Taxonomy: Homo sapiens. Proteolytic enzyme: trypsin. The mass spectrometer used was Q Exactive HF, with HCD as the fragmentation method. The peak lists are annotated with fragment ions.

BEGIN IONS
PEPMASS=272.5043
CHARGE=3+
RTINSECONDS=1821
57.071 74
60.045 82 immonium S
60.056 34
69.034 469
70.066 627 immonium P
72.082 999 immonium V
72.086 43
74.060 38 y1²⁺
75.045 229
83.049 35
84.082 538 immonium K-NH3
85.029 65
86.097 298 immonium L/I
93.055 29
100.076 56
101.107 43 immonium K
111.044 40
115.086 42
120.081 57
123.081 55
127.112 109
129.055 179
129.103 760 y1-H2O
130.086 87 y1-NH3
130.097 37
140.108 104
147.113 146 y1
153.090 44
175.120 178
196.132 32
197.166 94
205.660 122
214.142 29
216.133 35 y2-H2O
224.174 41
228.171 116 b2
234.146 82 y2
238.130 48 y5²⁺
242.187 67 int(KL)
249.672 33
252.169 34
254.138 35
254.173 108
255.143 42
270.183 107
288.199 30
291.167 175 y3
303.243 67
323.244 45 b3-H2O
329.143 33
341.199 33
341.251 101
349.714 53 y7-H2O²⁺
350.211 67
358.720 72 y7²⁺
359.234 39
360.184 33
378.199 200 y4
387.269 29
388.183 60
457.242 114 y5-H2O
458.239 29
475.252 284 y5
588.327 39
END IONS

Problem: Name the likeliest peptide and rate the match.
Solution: VKLPSGSK (prob. 99%)